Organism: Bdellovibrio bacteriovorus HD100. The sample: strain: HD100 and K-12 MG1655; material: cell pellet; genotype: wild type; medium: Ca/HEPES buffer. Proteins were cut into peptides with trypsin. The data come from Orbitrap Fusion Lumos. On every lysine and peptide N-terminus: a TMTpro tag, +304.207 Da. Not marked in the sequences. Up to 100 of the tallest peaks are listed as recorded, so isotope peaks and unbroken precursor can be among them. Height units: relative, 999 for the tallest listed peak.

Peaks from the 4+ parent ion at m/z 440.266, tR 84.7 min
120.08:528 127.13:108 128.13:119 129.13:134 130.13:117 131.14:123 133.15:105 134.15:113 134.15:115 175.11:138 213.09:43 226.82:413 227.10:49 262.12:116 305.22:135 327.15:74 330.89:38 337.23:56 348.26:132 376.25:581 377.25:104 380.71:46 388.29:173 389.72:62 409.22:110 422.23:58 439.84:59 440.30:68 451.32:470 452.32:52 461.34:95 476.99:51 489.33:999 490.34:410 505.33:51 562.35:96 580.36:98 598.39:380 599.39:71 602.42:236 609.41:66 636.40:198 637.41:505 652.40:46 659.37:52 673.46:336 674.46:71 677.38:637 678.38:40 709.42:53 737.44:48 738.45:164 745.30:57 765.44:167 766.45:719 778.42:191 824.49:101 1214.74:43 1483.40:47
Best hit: ALIAFNPEFK, near certain, 99%
Elemental formula: C72[13C]14H134N14[15N]4O20 | Monoisotopic mass: 1757.0373 Da | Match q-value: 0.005 | Protein: Small ribosomal subunit protein uS9 (rpsI, Q6MQH4) | Residues: 88-97 | Precursor neutral mass: 1757.035 Da
Peak labels:
120.08 → F immonium
127.13 → reporter
128.13 → reporter
129.13 → reporter
130.13 → reporter
131.14 → reporter
133.15 → reporter
134.15 → reporter
134.15 → reporter
227.10 → int PE
262.12 → int FN
305.22 → intact tag
348.26 → a1
376.25 → b1
377.25 → b1 13C
451.32 → y1
452.32 → y1 13C
461.34 → a2
489.33 → b2
490.34 → b2 13C
598.39 → y2
599.39 → y2 13C
602.42 → b3
673.46 → b4
674.46 → b4 13C
709.42 → y3-H2O
824.49 → y4